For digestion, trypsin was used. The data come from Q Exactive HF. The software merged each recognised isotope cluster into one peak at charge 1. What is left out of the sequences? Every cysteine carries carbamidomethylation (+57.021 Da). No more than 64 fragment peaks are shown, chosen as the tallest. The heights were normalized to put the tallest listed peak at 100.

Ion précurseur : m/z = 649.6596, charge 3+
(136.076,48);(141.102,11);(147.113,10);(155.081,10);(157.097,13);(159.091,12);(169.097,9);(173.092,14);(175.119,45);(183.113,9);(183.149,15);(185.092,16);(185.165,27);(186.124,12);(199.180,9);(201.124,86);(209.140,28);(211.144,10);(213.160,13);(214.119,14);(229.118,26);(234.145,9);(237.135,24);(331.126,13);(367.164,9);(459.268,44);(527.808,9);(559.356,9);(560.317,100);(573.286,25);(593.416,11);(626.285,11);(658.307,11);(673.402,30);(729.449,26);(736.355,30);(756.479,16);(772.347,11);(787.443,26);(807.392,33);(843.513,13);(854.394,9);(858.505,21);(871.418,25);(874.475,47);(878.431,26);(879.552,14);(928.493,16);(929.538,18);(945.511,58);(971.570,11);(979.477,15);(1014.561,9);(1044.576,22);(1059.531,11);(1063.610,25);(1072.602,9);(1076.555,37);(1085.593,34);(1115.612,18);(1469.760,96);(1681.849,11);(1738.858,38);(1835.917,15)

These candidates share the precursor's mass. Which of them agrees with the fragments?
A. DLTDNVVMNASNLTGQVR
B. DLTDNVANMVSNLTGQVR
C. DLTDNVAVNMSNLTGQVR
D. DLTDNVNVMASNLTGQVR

Option D: DLTDNVNVMASNLTGQVR. Matched b and y ions per candidate: 9 for A, 8 for B, 8 for C and 12 for D.

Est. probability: 99%
Fragment matches:
- y1, 175.12
- y4, 459.27
- y5, 560.32
- y6, 673.40
- y7, 787.44
- y8, 874.48
- y9, 945.51
- y10, 1076.56
- b2, 229.12
- b6, 658.31
- b7, 772.35
- b8, 871.42
- y9-NH3, 928.49
- y10-NH3, 1059.53
- b8-NH3, 854.39
- a2, 201.12
- TDN internal, 331.13